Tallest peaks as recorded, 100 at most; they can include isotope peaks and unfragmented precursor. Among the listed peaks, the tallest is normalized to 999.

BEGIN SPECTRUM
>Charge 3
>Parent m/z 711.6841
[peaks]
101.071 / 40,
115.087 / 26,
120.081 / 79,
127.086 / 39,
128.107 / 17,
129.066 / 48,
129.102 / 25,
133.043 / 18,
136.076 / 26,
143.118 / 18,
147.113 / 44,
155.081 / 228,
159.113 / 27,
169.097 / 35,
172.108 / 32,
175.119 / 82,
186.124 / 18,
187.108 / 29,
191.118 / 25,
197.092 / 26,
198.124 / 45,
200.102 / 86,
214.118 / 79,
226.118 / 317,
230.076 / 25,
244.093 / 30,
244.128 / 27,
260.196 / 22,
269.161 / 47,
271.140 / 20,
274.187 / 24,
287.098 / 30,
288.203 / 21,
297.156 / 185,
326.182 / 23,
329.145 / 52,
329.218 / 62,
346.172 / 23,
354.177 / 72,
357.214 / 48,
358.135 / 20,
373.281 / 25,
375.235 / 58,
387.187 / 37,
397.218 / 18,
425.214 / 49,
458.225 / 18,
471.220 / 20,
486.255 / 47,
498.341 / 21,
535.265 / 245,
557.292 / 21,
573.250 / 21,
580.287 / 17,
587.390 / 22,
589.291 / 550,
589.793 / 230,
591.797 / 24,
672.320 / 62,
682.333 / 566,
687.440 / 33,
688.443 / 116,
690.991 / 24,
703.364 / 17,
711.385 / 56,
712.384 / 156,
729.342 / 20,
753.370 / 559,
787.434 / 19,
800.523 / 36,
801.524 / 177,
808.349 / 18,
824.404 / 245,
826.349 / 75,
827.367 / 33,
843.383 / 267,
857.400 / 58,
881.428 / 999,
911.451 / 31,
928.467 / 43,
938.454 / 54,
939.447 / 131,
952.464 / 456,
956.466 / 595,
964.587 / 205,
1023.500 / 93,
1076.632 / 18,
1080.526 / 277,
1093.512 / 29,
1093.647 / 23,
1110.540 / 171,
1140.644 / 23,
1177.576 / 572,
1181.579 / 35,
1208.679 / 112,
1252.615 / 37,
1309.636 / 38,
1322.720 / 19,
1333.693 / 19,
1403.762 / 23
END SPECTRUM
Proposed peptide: VSGLEADGNLPGAAGAAFC(cam)SIR
Confidence in the match: confident, 99%
Mass error: -0.7 ppm | Explained intensity: 80% | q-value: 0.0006 | Observed mass: 2132.030 Da | Residues whose order the peaks leave open: V1-S2
Marked peaks:
GA-CO internal: 101.071
imm. F: 120.081
PG-CO internal: 127.086
GA internal: 129.066
imm. C(cam): 133.043
PG internal: 155.081
a2: 159.113
b2-H2O: 169.097
y1: 175.119
b2: 187.108
GAA internal: 200.102
b3-H2O: 226.118
ADG internal: 244.093
b3: 244.128
AAGA internal: 271.140
DGN internal: 287.098
y2: 288.203
PGAA internal: 297.156
a4: 329.218
PGAAG internal: 354.177
b4: 357.214
ADGN internal: 358.135
y3: 375.235
SGLE internal: 387.187
PGAAGA internal: 425.214
b5: 486.255
y4: 535.265
b6: 557.292
y12-H2O++: 580.287
y12++: 589.291
y12++ isotope: 589.793
b7: 672.320
y5: 682.333
b8: 729.342
y6: 753.370
y7: 824.404
b9-NH3: 826.349
b9: 843.383
y8: 881.428
a10: 928.467
b10-H2O: 938.454
b10-NH3: 939.447
y9: 952.464
b10: 956.466
y10: 1023.500
y11: 1080.526
b12-NH3: 1093.512
b12: 1110.540
y12: 1177.576
b13: 1181.579
b14: 1252.615
b15: 1309.636

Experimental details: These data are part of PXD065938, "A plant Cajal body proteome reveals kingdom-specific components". The sample was obtained from Nicotiana benthamiana. Sample conditions: material: leaf nuclear fractions and isolated Cajal bodies; extract: fluorescence-activated sorted nuclei and particles, crosslink reversed; method: label-free, Orbitrap Exploris 480, top20 HCD; pooled peak list. Peptides were generated by digestion with trypsin. These are deconvoluted peaks, so an ion of higher charge, the precursor included, can appear at its 1+ m/z.